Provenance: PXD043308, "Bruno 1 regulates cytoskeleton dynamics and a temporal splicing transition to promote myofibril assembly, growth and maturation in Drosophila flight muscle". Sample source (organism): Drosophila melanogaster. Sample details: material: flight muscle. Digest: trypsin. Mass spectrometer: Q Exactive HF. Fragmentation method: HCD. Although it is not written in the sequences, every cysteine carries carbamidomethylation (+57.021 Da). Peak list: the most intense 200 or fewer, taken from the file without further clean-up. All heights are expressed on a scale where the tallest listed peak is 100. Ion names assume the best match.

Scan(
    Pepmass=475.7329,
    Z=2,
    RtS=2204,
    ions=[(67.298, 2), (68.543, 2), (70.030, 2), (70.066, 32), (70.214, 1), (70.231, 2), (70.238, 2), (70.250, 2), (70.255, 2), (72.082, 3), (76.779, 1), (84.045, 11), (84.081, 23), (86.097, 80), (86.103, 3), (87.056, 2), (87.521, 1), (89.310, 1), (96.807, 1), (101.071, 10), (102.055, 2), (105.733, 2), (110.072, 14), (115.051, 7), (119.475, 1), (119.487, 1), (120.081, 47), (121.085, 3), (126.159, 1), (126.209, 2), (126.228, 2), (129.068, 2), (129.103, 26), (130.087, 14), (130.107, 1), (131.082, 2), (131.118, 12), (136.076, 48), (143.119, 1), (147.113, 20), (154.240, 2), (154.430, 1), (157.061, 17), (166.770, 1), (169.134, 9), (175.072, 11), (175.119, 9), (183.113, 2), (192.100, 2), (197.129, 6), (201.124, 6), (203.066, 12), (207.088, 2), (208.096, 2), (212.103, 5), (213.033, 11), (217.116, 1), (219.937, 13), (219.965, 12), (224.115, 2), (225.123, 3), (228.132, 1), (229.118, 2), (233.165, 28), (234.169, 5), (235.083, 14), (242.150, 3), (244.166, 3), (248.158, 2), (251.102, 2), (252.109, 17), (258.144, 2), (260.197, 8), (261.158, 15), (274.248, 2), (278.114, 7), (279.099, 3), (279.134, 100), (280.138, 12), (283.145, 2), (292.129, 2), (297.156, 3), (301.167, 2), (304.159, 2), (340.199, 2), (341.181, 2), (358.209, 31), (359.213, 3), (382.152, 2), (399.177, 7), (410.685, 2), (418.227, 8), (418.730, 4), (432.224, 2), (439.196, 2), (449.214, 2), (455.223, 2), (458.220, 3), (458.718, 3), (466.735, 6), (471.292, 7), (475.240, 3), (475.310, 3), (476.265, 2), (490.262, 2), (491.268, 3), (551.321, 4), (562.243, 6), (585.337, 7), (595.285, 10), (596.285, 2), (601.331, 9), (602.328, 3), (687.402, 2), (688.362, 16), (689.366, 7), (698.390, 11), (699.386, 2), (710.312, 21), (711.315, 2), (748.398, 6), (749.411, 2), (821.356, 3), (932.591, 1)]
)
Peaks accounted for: 70.07 -> imm. P | 84.08 -> imm. K-NH3 | 86.10 -> imm. L/I | 87.06 -> imm. N | 129.10 -> y1-H2O+ | 130.09 -> y1-NH3+ | 130.11 -> y1-H2O+ 13C | 136.08 -> imm. Y | 147.11 -> y1+ | 175.07 -> a2+ | 203.07 -> b2+ | 261.16 -> y2+ | 340.20 -> y3-H2O+ | 341.18 -> y3-NH3+ | 358.21 -> y3+ | 359.21 -> y3+ 13C | 432.22 -> y7++ | 466.74 -> prec-H2O++ | 471.29 -> y4+ | 585.34 -> y5+ | 748.40 -> y6+
Suggested sequence: SDYNLPNK, high, 99%
PTMs: none
Calculated mass: 949.4505 Da
Precursor mass error: +0.8 ppm
Explained intensity: 36%
Backbone bonds with an ion: 7 of 7
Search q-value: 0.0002
Observed mass: 949.451 Da
Residues whose order the peaks leave open: none
Likely interfering peptide: NHFYQLK (2+), giving 252.11 -> b2+ | 260.20 -> y2+ | 399.18 -> b3+ | 551.32 -> y4+ | 562.24 -> b4+ | 698.39 -> y5+